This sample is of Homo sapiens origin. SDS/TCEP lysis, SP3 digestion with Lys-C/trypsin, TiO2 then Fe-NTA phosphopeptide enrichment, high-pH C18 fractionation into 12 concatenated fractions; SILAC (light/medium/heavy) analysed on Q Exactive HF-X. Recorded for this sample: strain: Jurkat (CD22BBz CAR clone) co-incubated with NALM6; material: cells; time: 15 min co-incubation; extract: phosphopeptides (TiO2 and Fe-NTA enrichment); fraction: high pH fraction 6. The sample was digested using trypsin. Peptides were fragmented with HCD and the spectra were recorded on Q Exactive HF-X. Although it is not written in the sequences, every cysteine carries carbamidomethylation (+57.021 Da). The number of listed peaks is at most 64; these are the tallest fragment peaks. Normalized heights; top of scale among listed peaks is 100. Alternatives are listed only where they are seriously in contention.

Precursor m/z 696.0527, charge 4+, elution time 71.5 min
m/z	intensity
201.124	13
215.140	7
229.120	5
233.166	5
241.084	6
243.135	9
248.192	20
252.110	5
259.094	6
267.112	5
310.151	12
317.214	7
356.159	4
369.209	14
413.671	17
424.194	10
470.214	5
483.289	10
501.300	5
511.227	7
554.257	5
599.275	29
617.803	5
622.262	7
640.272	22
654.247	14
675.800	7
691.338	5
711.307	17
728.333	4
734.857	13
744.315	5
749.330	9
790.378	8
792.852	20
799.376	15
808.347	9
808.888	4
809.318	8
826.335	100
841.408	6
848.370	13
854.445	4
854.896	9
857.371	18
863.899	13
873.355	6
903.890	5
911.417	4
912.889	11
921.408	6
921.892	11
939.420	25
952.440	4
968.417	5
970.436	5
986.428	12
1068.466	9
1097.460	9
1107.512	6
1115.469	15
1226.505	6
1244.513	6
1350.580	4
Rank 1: TAHNSEADLEESFNEHELEPSS[Phospho]PK[Label:2H(4)] [0.95] or TAHNSEADLEESFNEHELEPS[Phospho]SPK[Label:2H(4)] [0.05]
Calculated mass: 2780.1752 Da
Mass error: +2.3 ppm
Protein: PHD finger protein 6 (PHF6, Q8IWS0)
Position in protein: 134-157
Taxon: Homo sapiens
Residues whose order the peaks leave open: T1-H3, N14-E15, L18-E19, P20-S22, P23-K24
Assignments, assuming the first: y2+ (248.19) | y5+ (599.28) | y7+ (841.41) | y8+ (970.44) | y9+ (1107.51) | y9++ (554.26) | y11+ (1350.58) | y11++ (675.80) | y12++ (749.33) | y13++ (792.85) | y14++ (857.37) | y15++ (921.89) | b3+ (310.15) | b4+ (424.19) | b5+ (511.23) | b6+ (640.27) | b7+ (711.31) | b7++ (356.16) | b8+ (826.34) | b8++ (413.67) | b9+ (939.42) | b9++ (470.21) | b10+ (1068.47) | y3-H3PO4+ (317.21) | y5-H3PO4+ (501.30) | y8-H2O+ (952.44) | y14-H2O++ (848.37) | y15-H2O++ (912.89) | b6-H2O+ (622.26) | b8-NH3+ (809.32) | b9-H2O+ (921.41) | int. DL-CO (201.12) | int. LE-CO (215.14) | int. DL (229.12) | int. EE-H2O (241.08) | int. LE (243.14) | int. HN (252.11) | int. EE (259.09) | int. EH (267.11)